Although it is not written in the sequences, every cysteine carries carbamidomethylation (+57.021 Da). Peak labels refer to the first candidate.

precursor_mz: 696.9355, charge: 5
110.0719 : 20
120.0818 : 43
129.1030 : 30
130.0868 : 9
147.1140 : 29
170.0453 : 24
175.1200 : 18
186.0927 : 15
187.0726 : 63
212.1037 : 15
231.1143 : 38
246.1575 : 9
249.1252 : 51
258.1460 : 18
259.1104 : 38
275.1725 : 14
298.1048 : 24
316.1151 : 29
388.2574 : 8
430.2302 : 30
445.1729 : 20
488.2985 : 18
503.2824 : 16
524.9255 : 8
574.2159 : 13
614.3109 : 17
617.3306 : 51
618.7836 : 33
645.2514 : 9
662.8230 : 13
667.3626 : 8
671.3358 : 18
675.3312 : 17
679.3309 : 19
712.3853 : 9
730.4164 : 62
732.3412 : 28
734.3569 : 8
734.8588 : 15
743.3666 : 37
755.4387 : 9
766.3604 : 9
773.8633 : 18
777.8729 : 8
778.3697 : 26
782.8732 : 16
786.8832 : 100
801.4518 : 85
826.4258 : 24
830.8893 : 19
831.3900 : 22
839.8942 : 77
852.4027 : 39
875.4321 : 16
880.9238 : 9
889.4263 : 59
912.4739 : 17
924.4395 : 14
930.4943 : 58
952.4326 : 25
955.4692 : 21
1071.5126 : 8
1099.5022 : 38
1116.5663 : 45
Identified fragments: 110.0719 (imm. H), 120.0818 (imm. F), 175.1200 (y1), 246.1575 (y2), 258.1460 (int KE), 488.2985 (y4), 524.9255 (y15^3), 614.3109 (y11^2), 618.7836 (b10^2), 662.8230 (y12-NH3^2), 671.3358 (y12^2), 675.3312 (b11^2), 679.3309 (b6), 712.3853 (y6), 732.3412 (b12^2), 734.3569 (y14-H2O^2), 734.8588 (y14-NH3^2), 743.3666 (y14^2), 766.3604 (b7), 773.8633 (b13-H2O^2), 777.8729 (y15-H2O^2), 778.3697 (y15-NH3^2), 782.8732 (b13^2), 786.8832 (y15^2), 826.4258 (y7), 830.8893 (b14-H2O^2), 831.3900 (b14-NH3^2), 839.8942 (b14^2), 852.4027 (y16^2), 880.9238 (b15-NH3^2), 889.4263 (b15^2), 924.4395 (a8), 952.4326 (b8), 955.4692 (y8), 1071.5126 (a9), 1099.5022 (b9)
Plausible peptides:
* RNSFSSSWFHLNTNVMSGSNGSKENSHNKAR	99%
Elemental formula: C145H222N50O49S | Precursor error: +7.9 ppm | Source protein: ADP-ribose pyrophosphatase, mitochondrial (NUDT9, Q9BW91) | Protein positions: 36-66 | Protein's organism: Homo sapiens

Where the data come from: This one is from Homo sapiens. Method used for fragmentation: HCD.